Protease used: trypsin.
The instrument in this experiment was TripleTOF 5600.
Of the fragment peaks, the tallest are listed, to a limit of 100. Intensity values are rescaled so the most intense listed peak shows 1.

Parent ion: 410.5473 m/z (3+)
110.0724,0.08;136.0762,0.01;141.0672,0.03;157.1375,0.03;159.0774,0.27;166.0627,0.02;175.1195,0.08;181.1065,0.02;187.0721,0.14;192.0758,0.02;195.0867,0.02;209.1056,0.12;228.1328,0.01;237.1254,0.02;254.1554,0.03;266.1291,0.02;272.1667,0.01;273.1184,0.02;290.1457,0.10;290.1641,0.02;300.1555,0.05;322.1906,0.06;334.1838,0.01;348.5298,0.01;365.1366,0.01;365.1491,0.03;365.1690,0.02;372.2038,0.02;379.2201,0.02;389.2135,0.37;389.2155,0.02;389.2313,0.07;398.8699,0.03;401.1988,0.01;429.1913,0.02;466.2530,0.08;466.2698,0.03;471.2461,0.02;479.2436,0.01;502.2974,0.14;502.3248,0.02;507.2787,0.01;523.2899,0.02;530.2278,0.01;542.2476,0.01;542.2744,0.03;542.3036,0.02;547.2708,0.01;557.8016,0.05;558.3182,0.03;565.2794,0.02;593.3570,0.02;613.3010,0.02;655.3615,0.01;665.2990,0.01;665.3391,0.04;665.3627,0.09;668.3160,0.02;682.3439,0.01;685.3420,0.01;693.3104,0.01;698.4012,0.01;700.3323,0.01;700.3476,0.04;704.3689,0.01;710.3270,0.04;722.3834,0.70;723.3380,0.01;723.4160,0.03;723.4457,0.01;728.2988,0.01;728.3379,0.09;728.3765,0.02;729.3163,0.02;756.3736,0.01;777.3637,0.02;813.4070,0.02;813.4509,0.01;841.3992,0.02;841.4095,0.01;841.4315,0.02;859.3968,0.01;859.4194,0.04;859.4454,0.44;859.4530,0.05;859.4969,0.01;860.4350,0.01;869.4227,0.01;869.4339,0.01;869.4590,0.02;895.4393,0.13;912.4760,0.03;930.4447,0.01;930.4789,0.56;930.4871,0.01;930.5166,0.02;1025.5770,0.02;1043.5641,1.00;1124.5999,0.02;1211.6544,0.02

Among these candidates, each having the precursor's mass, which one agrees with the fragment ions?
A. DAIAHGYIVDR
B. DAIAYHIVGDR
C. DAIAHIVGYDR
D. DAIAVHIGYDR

Best fit: A
Per candidate, the matched b and y ions number 15 for A, 8 for B, 10 for C and 9 for D.

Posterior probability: 99%
Peak labels: 110.07 is immonium H, 136.08 is immonium Y, 159.08 is a2, 175.12 is y1, 181.11 is internal AH-CO, 187.07 is b2, 195.09 is internal HG, 209.11 is internal AH, 273.12 is y2-NH3, 290.15 is y2, 300.16 is b3, 372.20 is y10+++, 389.21 is y3, 429.19 is internal AHGY, 502.30 is y4, 547.27 is b6-H2O, 557.80 is y10++, 565.28 is b6, 665.36 is y5, 704.37 is y6-H2O, 710.33 is b7-H2O, 722.38 is y6, 728.34 is b7, 841.41 is b8, 841.43 is y7-H2O, 859.45 is y7, 912.48 is y8-H2O, 930.48 is y8, 1043.56 is y9